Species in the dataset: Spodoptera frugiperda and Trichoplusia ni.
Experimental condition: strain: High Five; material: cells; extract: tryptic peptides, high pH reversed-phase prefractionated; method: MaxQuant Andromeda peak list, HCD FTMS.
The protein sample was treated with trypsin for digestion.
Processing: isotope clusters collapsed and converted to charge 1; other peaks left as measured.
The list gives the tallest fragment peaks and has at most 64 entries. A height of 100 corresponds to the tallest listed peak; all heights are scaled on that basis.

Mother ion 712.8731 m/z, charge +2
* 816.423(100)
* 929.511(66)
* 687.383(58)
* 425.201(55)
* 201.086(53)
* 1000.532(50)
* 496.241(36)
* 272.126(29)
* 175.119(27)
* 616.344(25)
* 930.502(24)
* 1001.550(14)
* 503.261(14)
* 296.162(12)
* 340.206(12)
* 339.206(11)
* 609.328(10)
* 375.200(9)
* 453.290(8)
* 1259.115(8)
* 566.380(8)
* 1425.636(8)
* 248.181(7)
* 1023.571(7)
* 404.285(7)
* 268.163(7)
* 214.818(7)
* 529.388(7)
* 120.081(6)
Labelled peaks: 175.119 y1, 201.086 int AE, 268.163 a3, 272.126 int AEA, 296.162 b3, 375.200 y3, 425.201 b4, 496.241 b5, 503.261 y4, 609.328 b6, 616.344 y5, 687.383 y6, 816.423 y7, 929.511 y8, 1000.532 y9
Proposed peptide: [-17.0265]-QLAEALEALQAER (confidence 0.99)
Chemical formula: C61H101N17O22 | Precursor mass error: +0.7 ppm | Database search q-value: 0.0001 | Order taken from the database: Q1-A3, A11-E12